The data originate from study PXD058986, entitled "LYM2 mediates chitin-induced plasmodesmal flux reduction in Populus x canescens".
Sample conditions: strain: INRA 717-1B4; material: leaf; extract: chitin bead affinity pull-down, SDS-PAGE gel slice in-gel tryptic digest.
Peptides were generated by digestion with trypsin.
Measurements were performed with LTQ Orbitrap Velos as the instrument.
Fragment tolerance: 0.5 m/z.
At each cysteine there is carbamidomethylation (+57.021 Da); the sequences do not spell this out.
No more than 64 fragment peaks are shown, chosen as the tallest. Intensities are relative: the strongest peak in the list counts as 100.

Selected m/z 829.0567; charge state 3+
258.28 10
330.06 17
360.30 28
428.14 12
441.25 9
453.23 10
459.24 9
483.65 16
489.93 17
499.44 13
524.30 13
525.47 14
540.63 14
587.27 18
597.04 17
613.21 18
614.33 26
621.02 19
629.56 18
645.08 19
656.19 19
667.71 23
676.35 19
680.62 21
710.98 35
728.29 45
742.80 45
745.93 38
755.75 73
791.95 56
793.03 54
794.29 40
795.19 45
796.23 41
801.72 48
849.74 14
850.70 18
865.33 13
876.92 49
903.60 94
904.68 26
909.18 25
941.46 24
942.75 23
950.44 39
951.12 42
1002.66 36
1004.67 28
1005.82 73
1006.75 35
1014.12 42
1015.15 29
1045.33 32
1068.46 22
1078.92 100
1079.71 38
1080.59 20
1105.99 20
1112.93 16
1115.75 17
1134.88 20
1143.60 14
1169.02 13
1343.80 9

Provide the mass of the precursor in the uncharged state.
2484.148 Da; that is (m/z − 1.00728) times 3.

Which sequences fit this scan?
DDVEQM[Oxidation]LESGHLLVSTTYFER [99%]

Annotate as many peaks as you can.
330.06 [b3], 441.25 [b4-18], 459.24 [b4], 587.27 [b5], 614.33 [y4], 629.56 [b11(2+)], 742.80 [b13(2+)], 755.75 [y13(2+)], 791.95 [b14(2+)], 876.92 [y15(2+) or b16-18(2+)], 903.60 [y7], 904.68 [y7 isotope], 950.44 [y16(2+)], 1002.66 [y8], 1014.12 [y17(2+)], 1045.33 [b9-18], 1078.92 [y18(2+)], 1115.75 [y9]

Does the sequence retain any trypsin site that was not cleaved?
There are none.

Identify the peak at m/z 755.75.
You are looking at y13(2+) at m/z 755.75, which corresponds to the last 13 residues (SGHLLVSTTYFER), charge 2+.

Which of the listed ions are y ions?
y4, y7, y8, y9, y13, y16, y17 and y18.